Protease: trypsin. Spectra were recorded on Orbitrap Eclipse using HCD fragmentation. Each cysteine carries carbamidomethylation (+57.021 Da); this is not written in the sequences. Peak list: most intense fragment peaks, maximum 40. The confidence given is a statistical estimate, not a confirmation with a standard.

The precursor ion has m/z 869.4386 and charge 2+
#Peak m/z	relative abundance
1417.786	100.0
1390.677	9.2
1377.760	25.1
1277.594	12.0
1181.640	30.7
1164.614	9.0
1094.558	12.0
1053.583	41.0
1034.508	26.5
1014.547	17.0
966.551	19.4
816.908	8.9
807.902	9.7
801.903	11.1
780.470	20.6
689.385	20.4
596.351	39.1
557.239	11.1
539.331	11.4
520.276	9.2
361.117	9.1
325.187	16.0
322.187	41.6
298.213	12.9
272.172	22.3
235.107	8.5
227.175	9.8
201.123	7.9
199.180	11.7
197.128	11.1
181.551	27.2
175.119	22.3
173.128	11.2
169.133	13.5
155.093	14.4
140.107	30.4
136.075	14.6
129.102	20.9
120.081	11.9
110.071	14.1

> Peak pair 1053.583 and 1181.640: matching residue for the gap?
Spacing 128.057 -> glutamine (Q), residue mass 128.059.

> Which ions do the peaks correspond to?
y1 (175.119); y2 (272.172); y5 (539.331); y6 (596.351); y7 (780.470); y8 (966.551); y9 (1053.583); y10 (1181.640); y12 (1377.760); y12++ (689.385); b4 (361.117); b6 (557.239); y10-NH3 (1164.614); internal PVQ (325.187)

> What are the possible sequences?
GMGDPVQSWK[Propionyl]GPGLPR
ID confidence: fairly confident

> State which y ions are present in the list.
y1, y2, y5, y6, y7, y8, y9, y10 and y12.